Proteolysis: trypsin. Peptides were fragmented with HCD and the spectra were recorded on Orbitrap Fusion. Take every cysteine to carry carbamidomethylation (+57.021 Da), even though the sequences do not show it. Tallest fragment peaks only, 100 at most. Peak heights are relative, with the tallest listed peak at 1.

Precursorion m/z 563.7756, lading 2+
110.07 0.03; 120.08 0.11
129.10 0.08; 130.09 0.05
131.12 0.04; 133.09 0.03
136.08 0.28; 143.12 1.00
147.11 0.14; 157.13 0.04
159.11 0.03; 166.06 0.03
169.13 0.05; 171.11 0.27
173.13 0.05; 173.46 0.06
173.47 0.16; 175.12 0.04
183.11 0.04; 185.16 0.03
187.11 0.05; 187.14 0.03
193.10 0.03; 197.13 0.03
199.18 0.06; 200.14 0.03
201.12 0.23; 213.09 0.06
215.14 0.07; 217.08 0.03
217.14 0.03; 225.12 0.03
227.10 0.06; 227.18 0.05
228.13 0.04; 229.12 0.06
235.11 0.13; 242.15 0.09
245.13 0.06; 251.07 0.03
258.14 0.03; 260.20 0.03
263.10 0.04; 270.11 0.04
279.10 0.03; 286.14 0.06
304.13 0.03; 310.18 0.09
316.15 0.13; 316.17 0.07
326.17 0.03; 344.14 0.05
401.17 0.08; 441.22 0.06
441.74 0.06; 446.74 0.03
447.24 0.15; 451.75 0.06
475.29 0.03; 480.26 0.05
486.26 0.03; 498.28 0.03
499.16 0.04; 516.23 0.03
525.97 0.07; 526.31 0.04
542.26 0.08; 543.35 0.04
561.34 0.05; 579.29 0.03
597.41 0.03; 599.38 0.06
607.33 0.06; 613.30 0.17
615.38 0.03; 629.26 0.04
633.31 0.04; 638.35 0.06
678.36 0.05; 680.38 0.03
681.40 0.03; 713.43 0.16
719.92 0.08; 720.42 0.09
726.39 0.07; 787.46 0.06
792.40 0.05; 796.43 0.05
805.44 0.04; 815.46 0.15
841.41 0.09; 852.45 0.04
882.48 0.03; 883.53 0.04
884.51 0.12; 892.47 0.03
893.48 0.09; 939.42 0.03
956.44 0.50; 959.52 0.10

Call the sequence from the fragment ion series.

Precursor neutral mass is 1125.537 Da (m/z 563.7756, charge state 2+).

y series read C-terminus first; origin at water plus a proton (19.018):
y1 147.11: +128.09 = K
y2 310.18: +163.07 = Y
y3 441.22: +131.04 = M
y4 542.26: +101.04 = T
y5 613.30: +71.04 = A
y6 726.39: +113.09 = L/I
y7 841.41: +115.02 = D
y8 956.44: +115.03 = D
Step from the final y ion to the whole peptide (MH+): 170.10 = perhaps A + V, or G + L/I (order unknown)

b series, N-terminal residue first, counted from a proton (1.007):
b2 171.11: +170.10 = perhaps A + V, or G + L/I (order unknown)
b3 286.14: +115.03 = D
b4 401.17: +115.03 = D

Combined: <170.10>DDLATMYK. These steps give only the mass of each gap. Any L could be I.

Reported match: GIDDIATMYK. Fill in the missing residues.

170.10 Da is GI, whose residues add up to 170.106.
The whole peptide comes to 1125.538 Da, against 1125.537 measured.

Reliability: firm
Fragment assignments: 143.12 a2+, 956.44 y8+, 136.08 imm. Y, 171.11 b2+, 613.30 y5+, 147.11 y1+, 310.18 y2+, 841.41 y7+, 542.26 y4+, 401.17 b4+, 129.10 y1-H2O+, 726.39 y6+, 286.14 b3+, 441.22 y3+, 130.09 y1-NH3+, 344.14 IDD internal, 258.14 a3+, 939.42 y8-NH3+, 304.13 ATM internal